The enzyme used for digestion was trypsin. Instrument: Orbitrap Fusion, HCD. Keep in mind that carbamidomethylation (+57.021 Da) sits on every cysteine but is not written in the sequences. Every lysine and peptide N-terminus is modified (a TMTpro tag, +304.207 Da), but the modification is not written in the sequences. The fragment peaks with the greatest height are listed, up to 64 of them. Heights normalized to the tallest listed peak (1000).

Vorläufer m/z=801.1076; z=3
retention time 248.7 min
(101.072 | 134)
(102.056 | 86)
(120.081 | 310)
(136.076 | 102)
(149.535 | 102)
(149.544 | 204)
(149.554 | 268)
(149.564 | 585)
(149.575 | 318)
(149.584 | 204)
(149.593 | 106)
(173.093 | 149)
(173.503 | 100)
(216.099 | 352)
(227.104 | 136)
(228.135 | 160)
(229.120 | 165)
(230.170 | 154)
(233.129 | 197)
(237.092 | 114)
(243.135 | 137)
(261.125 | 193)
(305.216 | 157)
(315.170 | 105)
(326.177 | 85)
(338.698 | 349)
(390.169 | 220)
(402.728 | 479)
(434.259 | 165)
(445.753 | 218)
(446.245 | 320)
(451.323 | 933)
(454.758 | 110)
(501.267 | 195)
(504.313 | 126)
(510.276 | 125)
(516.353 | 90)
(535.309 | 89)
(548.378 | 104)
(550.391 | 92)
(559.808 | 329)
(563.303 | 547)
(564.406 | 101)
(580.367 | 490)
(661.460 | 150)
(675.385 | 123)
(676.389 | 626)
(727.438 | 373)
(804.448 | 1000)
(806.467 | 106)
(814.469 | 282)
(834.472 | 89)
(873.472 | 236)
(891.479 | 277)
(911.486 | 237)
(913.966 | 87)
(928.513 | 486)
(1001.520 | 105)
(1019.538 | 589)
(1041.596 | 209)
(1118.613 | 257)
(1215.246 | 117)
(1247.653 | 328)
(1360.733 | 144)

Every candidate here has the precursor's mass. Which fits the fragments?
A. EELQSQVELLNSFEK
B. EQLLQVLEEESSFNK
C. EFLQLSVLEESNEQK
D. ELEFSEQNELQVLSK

(A)

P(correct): 99%
Interpreted peaks:
  451.323 y1 +K
  580.367 y2 +E
  727.438 y3 +F
  814.469 y4 +S
  928.513 y5 +N
  1041.596 y6 +L
  434.259 b1 +E
  563.303 b2 +E
  676.389 b3 +L
  804.448 b4 +Q
  891.479 b5 +S
  1019.538 b6 +Q
  1118.613 b7 +V
  1247.653 b8 +E
  1360.733 b9 +L
  911.486 y5-NH3
  873.472 b5-H2O
  1001.520 b6-H2O
  535.309 a2
  216.099 QS internal
  228.135 QV internal
  229.120 VE internal
  243.135 EL internal
  315.170 SQV internal
  101.072 immonium Q
  102.056 immonium E
  120.081 immonium F
  305.216 cleaved tag